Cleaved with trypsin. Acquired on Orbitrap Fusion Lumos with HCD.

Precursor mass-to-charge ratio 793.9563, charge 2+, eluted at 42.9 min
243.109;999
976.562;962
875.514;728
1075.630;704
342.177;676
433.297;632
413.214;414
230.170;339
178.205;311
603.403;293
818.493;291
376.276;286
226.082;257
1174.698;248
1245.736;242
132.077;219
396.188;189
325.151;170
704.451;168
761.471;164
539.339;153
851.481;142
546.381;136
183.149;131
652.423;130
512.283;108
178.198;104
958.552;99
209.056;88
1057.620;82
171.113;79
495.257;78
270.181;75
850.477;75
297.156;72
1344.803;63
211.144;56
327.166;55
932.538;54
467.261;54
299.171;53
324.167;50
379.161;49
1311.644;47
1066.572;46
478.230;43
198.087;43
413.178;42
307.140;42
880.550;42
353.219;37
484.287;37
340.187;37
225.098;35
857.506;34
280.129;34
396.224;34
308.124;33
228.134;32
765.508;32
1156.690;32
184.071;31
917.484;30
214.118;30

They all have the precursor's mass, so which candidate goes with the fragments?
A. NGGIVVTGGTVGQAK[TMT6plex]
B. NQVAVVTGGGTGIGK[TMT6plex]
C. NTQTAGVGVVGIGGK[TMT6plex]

Option B. A count of matched b and y ions gives 3 for A, 17 for B and 3 for C.

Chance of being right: 99%
Assigned peaks: int VA = 171.11; b2-H2O = 225.10; b2-NH3 = 226.08; int QV = 228.13; cleaved tag = 230.17; b2 = 243.11; int VAV = 270.18; int QVA = 299.17; b3-H2O = 324.17; b3-NH3 = 325.15; b3 = 342.18; y1 = 376.28; b4-NH3 = 396.19; b4 = 413.21; y2 = 433.30; a5 = 484.29; b5-NH3 = 495.26; b5 = 512.28; y3 = 546.38; y4 = 603.40; y5 = 704.45; y6 = 761.47; y7 = 818.49; y8-H2O = 857.51; y8 = 875.51; y9-H2O = 958.55; y9 = 976.56; y10-H2O = 1057.62; y10 = 1075.63; y11-H2O = 1156.69; y11 = 1174.70; y12 = 1245.74; y13 = 1344.80